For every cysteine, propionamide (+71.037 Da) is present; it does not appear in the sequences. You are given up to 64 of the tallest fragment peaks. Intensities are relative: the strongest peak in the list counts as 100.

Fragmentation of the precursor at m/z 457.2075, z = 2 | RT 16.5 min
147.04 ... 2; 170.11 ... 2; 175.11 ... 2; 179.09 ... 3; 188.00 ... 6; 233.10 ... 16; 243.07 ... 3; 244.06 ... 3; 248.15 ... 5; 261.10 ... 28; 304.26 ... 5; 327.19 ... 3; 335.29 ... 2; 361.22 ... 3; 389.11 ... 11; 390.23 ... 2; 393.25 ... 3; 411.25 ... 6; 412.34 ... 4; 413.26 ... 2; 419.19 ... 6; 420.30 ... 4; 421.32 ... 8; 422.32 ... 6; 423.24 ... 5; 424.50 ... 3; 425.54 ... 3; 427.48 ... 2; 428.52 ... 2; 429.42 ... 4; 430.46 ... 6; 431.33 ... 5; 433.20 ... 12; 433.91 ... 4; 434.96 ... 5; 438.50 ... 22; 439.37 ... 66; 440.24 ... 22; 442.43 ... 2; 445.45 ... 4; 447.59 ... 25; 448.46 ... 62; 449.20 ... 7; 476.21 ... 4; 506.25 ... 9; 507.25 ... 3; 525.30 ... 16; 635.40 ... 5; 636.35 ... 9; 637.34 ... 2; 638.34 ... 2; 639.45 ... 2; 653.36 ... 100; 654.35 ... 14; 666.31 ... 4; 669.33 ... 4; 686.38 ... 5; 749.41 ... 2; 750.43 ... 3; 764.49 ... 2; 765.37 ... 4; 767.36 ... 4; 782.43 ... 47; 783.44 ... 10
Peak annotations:
147.04,y1
233.10,a2
243.07,b2-18
248.15,y2
261.10,b2
361.22,a3
389.11,b3
390.23,b3 isotope
393.25,y3-18
411.25,y3
448.46,precursor-18^2+
525.30,y4
635.40,y5-18
636.35,y5-17
637.34,y5-17 isotope
653.36,y5
654.35,y5 isotope
666.31,b5
749.41,b6-18
765.37,y6-17
767.36,b6
782.43,y6
783.44,y6 isotope
Candidate: MEQNYTK, 0.99
Modifications: none
Molecular formula: C38H60N10O14S
Calculated mass: 912.4011 Da
Error: -0.7 ppm
Matched intensity: 55%
Cleavages seen: 6 of 6
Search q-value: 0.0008
Source protein: Lon protease (lon, Q180E4)
Residues: 1-7
Organism: Clostridioides difficile
Neutral mass: 912.400 Da

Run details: Origin (species): Clostridioides difficile 630. Recorded for this sample: strain: 630Δerm; material: cells; extract: cytosolic protein fraction; medium: brain heart infusion (BHI) complex medium; time: late exponential phase; internal standard: 15N-labelled cells grown on 15N-CDCM. Protein digestion was performed with trypsin. Tandem mass spectra were obtained on LTQ Orbitrap Velos by means of CID fragmentation. Expect fragment mass errors of up to 0.5 m/z.